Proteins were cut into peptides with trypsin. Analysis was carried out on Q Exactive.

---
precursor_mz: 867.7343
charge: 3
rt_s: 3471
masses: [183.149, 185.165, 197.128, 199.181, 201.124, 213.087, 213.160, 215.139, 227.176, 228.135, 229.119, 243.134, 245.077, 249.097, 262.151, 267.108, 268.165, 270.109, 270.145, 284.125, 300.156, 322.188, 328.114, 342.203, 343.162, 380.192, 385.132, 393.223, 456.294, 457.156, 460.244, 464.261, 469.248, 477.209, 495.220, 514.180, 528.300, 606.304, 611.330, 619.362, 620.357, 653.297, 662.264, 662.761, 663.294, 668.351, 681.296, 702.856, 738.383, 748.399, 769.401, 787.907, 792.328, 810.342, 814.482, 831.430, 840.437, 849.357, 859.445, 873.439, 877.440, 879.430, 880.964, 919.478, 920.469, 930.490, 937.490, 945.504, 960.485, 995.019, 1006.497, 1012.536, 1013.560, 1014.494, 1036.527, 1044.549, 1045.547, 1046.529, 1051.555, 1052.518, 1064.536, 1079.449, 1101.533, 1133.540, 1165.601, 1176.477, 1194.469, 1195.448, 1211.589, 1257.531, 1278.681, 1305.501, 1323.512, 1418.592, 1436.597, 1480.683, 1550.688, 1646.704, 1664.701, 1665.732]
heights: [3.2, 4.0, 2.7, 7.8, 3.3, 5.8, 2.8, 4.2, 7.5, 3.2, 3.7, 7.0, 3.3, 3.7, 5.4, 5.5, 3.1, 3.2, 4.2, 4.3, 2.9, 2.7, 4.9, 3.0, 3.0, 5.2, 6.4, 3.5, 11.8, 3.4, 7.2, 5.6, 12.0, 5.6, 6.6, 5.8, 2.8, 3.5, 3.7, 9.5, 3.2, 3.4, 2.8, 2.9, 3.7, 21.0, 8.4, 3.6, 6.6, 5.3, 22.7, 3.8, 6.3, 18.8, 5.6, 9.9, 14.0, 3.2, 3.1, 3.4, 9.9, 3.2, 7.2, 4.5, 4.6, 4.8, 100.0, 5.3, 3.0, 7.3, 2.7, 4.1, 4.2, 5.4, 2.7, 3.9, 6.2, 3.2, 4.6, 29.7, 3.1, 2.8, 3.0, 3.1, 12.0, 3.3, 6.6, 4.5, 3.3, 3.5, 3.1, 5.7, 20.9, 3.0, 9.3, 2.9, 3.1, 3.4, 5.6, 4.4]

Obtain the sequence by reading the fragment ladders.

The neutral mass of the precursor (m/z 867.7343, 3+) is 2600.181 Da.

From the C-terminus, the y series, with water plus one proton (19.018) as its origin:
y2 322.188: +303.170 = possibly F + R
y3 393.223: +71.035 = A
y4 464.261: +71.038 = A
y5 611.330: +147.069 = F
y6 668.351: +57.021 = G
y7 769.401: +101.050 = T
y8 840.437: +71.036 = A
y9 937.490: +97.053 = P
y10 1052.518: +115.028 = D
y11 1165.601: +113.083 = L/I
y12 1278.681: +113.080 = L/I
From the last y ion to the intact peptide (MH+): 1322.51 = residues not identified by this step

b series | from N-terminus | start H+ (1.007):
b2 267.108: +266.101 = possibly E + H
b3 380.192: +113.084 = L/I
b4 495.220: +115.028 = D
b5 681.296: +186.076 = W
b6 810.342: +129.046 = E
b ion 1079.449: +269.107 = residues not identified by this step
b ion 1194.469: +115.020 = D
b ion 1323.512: +129.043 = E
b ion 1436.597: +113.085 = L/I
b ion 1664.701: +228.104 = possibly D + L/I, or E + V, or M + P, or N + N

From these steps alone: <266.101>LDWE<269.107>DELLDPATGFAA<303.170>. L = Leu or Ile.

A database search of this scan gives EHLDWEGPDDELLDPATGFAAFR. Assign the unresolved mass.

266.101 Da is EH, whose residues add up to 266.102.
269.107 Da is GPD, whose residues add up to 269.101.
303.170 Da is FR, whose residues add up to 303.170.
The whole peptide comes to 2600.182 Da, against 2600.181 measured.

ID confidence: 0.99
Annotation: 199.181 is internal LL-CO, 201.124 is internal LD-CO, 213.087 is internal PD, 215.139 is internal EL-CO, 227.176 is internal LL, 229.119 is internal LD, 243.134 is internal EL, 245.077 is internal DE, 249.097 is b2-H2O, 267.108 is b2, 270.109 is internal GPD, 270.145 is internal PAT, 284.125 is internal EGP, 322.188 is y2, 328.114 is internal PDD, 342.203 is internal LLD, 380.192 is b3, 393.223 is y3, 457.156 is internal PDDE, 460.244 is y9-H2O(2+), 464.261 is y4, 469.248 is y9(2+), 477.209 is b4-H2O, 495.220 is b4, 611.330 is y5, 662.264 is b11(2+), 662.761 is b11(2+) M+1, 663.294 is b5-H2O, 668.351 is y6, 681.296 is b5, 769.401 is y7, 792.328 is b6-H2O, 810.342 is b6, 840.437 is y8, 849.357 is b7-H2O, 919.478 is y9-H2O, 920.469 is y9-NH3, 937.490 is y9, 1052.518 is y10, 1079.449 is b9, 1165.601 is y11, 1194.469 is b10, 1278.681 is y12, 1305.501 is b11-H2O, 1323.512 is b11, 1418.592 is b12-H2O, 1436.597 is b12, 1646.704 is b14-H2O, 1664.701 is b14